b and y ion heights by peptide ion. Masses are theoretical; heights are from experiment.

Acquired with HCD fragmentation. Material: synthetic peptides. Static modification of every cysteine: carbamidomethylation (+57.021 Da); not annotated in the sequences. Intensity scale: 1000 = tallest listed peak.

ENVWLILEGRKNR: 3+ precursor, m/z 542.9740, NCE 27
```
1) {175.119, 11} <y_1>
2) {244.093, 168} <b_2>
3) {289.162, 2} <y_2>
4) {315.693, 42} <y_5^2>
5) {343.161, 58} <b_3>
6) {380.215, 45} <y_6^2>
7) {417.257, 5} <y_3>
8) {436.757, 219} <y_7^2>
9) {493.299, 542} <y_8^2>
10) {529.241, 12} <b_4>
11) {549.841, 924} <y_9^2>
12) {630.379, 4} <y_5>
13) {642.880, 1000} <y_10^2>
14) {692.415, 275} <y_11^2>
15) {749.436, 34} <y_12^2>
16) {759.422, 1} <y_6>
17) {872.506, 2} <y_7>
```

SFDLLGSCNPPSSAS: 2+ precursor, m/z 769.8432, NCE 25
```
1) {106.050, 20} <y_1>
2) {177.087, 78} <y_2>
3) {235.108, 59} <b_2>
4) {264.119, 45} <y_3>
5) {350.135, 418} <b_3>
6) {448.204, 128} <y_5>
7) {463.219, 331} <b_4>
8) {545.257, 1000} <y_6>
9) {576.303, 329} <b_5>
10) {633.324, 82} <b_6>
11) {659.299, 153} <y_7>
12) {720.356, 96} <b_7>
13) {819.330, 64} <y_8>
14) {880.387, 46} <b_8>
15) {906.362, 91} <y_9>
16) {963.384, 323} <y_10>
17) {994.430, 205} <b_9>
18) {1076.468, 147} <y_11>
19) {1091.483, 52} <b_10>
20) {1189.552, 18} <y_12>
21) {1275.567, 29} <b_12>
22) {1362.599, 21} <b_13>
```

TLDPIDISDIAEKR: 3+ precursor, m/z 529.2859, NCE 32
```
1) {175.119, 210} <y_1>
2) {215.139, 585} <b_2>
3) {252.150, 18} <y_4^2>
4) {303.214, 163} <y_2>
5) {308.692, 56} <y_5^2>
6) {330.166, 291} <b_3>
7) {409.722, 57} <y_7^2>
8) {432.257, 100} <y_3>
9) {466.264, 94} <y_8^2>
10) {503.294, 188} <y_4>
11) {523.777, 261} <y_9^2>
12) {580.320, 166} <y_10^2>
13) {616.378, 140} <y_5>
14) {628.846, 1000} <y_11^2>
15) {655.330, 37} <b_6>
16) {686.359, 612} <y_12^2>
17) {731.405, 130} <y_6>
18) {818.437, 452} <y_7>
19) {931.521, 183} <y_8>
20) {1046.548, 429} <y_9>
21) {1159.632, 67} <y_10>
```

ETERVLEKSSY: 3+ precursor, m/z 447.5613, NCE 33
```
1) {182.081, 1000} <y_1>
2) {269.113, 227} <y_2>
3) {356.145, 66} <y_3>
4) {484.240, 215} <y_4>
5) {491.272, 75} <y_8^2>
6) {555.793, 148} <y_9^2>
7) {606.317, 81} <y_10^2>
8) {613.283, 367} <y_5>
9) {726.367, 82} <y_6>
10) {857.436, 61} <b_7>
```